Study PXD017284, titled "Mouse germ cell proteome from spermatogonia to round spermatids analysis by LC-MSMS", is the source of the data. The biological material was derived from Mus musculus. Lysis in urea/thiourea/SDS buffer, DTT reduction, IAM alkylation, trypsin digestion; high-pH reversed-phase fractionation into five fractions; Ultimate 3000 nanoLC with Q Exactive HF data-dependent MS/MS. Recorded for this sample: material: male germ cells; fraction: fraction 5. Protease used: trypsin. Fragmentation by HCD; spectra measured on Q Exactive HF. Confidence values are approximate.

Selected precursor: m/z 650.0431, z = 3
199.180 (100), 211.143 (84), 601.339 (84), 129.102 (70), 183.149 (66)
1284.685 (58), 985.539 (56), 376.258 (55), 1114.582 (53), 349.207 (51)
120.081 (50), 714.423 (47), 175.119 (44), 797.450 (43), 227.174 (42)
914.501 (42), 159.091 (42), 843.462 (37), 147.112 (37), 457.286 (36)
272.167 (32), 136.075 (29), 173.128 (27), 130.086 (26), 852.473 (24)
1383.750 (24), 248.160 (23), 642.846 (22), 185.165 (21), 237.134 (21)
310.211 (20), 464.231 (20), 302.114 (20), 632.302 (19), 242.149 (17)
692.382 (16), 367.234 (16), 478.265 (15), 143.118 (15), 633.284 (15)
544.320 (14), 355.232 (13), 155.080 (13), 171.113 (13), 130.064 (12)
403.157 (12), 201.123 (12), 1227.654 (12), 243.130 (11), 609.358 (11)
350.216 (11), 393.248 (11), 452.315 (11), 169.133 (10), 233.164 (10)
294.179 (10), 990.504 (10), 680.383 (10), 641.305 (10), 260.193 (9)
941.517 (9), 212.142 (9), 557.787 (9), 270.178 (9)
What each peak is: 143.118 = GL-CO internal; 155.080 = PG internal; 171.113 = GL internal; 175.119 = y1; 183.149 = PL-CO internal; 199.180 = a2; 211.143 = PL internal; 227.174 = b2; 242.149 = LQ internal; 270.178 = LVG internal; 310.211 = PLV internal; 355.232 = b3; 367.234 = PLVG internal; 457.286 = y4; 544.320 = y5; 601.339 = y6; 609.358 = PLVGLE internal; 642.846 = y13++; 692.382 = y14++; 714.423 = y7; 797.450 = y16++; 843.462 = y8; 852.473 = y17-H2O++; 914.501 = y9; 985.539 = y10; 1114.582 = y11; 1227.654 = y12; 1284.685 = y13; 1383.750 = y14
Interpretation: LLQPLVGLEAAELGSPGKR
Assignment confidence: 99%
Other possibilities: none found
Mods: none; Elemental formula: C87H150N24O26; Calculated mass: 1947.1153 Da; Error: -4.0 ppm; Share of listed intensity explained: 58%; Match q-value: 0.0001; Residues whose order the peaks leave open: P4-L5, P16-K18